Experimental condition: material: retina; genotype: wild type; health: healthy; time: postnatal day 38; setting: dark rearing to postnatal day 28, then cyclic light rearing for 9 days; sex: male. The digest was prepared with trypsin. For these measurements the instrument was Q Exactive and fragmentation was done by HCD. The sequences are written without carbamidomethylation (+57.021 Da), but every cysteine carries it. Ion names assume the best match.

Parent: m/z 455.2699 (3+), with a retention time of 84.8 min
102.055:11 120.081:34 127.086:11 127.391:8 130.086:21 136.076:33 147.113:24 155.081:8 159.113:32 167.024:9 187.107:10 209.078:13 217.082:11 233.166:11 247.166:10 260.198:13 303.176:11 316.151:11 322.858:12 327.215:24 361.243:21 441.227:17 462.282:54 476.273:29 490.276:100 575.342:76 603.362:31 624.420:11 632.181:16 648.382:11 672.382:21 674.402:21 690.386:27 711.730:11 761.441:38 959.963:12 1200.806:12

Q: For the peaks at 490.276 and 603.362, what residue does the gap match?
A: Observed difference: 113.086. Matching residue: leucine or isoleucine (L/I). Residue mass: 113.084.

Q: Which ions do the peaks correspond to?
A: {"147.113": "y1", "260.198": "y2", "361.243": "y3", "476.273": "y4", "575.342": "y5", "674.402": "y6", "761.441": "y7", "327.215": "b3", "490.276": "b4", "603.362": "b5", "690.386": "b6", "130.086": "y1-NH3", "127.086": "b2-NH3^2", "672.382": "b6-H2O", "462.282": "a4", "159.113": "int(SV-CO)", "187.107": "int(SV)", "217.082": "int(DT)", "316.151": "int(VDT)", "136.076": "Imm-Y"}

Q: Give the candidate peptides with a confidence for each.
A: RLGYISVVDTLK (confident)

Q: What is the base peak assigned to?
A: The peak at m/z 490.276 is assigned to b4, which represents the first 4 residues (RLGY), charge 1+.